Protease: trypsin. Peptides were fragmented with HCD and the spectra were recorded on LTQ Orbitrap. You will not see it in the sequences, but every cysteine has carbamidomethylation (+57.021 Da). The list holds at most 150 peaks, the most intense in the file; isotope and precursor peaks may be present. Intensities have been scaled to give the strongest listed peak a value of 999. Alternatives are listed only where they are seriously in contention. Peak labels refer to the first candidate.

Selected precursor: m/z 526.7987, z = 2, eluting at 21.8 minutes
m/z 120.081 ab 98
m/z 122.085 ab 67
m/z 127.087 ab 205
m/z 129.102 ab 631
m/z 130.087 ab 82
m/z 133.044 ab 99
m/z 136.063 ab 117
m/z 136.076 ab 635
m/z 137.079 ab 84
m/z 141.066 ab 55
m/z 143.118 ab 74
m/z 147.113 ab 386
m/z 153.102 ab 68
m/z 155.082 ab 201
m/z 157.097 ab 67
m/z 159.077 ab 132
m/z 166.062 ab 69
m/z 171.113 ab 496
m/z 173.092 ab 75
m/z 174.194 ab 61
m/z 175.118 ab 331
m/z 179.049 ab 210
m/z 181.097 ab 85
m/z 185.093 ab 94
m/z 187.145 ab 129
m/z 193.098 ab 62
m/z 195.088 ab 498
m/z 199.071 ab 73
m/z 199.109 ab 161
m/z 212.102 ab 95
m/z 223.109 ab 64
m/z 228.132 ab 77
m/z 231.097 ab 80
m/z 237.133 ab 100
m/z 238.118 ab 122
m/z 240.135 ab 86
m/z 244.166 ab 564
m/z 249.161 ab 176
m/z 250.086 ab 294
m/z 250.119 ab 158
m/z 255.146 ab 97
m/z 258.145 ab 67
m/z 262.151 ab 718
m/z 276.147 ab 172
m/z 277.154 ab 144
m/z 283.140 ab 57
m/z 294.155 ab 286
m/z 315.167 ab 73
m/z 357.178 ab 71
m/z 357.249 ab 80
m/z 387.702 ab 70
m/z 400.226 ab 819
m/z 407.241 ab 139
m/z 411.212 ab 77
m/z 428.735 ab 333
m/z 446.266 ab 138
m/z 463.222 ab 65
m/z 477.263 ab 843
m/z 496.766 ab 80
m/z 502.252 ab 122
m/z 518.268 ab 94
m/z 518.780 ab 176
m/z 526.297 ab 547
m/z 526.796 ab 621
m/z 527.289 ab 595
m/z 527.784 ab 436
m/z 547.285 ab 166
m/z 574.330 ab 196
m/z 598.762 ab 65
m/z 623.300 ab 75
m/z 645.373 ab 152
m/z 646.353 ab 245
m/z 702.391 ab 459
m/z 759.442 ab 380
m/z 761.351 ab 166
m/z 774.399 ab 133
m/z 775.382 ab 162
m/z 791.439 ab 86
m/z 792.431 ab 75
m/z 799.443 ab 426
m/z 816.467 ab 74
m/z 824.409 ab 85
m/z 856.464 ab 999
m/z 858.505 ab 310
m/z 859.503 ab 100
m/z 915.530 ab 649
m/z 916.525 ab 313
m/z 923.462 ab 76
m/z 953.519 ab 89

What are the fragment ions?
175.118: y1, 262.151: y2, 547.285: y5, 646.353: y6, 759.442: y7, 858.505: y8, 915.530: y9, 195.088: b2, 294.155: b3, 407.241: b4, 791.439: b8, 315.167: y6-NH3²⁺, 276.147: b3-H2O, 526.796: precursor²⁺, 859.503: y8 13C

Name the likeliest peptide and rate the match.
HGVIVAVDSR [confident]
Further peaks fit a co-eluting peptide: TPGPGAQSALR, charge 2, m/z 527.79; its peaks: 199.109: b2, 574.330: y5, 645.373: y6, 702.391: y7, 799.443: y8, 856.464: y9, 953.519: y10